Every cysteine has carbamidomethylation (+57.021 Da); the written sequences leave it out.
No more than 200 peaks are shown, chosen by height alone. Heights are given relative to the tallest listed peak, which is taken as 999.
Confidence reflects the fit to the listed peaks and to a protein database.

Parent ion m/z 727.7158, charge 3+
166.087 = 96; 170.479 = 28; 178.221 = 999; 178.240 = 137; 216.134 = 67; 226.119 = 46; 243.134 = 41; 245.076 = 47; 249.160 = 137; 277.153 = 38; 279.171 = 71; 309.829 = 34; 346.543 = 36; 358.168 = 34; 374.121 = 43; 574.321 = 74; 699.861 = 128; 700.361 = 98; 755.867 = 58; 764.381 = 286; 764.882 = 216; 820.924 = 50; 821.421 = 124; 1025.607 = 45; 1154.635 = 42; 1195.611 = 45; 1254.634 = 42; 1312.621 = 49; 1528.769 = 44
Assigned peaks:
- y1, 166.09
- y2, 279.17
- b2, 216.13
- b5, 574.32
- b9, 1025.61
- b10, 1154.64
- b12(2+), 699.86
- b13(2+), 764.38
- b14(2+), 820.92
- b13-NH3(2+), 755.87
- internal EED, 374.12
- b12(2+) isotope, 700.36
- b13(2+) isotope, 764.88
Match: SKTEKPQLLEEDELVYLF
Certainty: 0.99
Elemental formula: C100H157N21O33 | Error: +0.1 ppm | Share of listed intensity explained: 40% | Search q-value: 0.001 | Cleavage: one end was not made by the enzyme | Residues whose order the peaks leave open: S1-K2, T3-K5, P6-L9, E11-D12, V15-Y16

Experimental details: Source organism: Arabidopsis thaliana. Conditions of this sample: strain: Col-0; method: IP-MS, 140 min gradient, Orbitrap. The peptides result from digestion with trypsin. For these spectra the fragmentation method was HCD.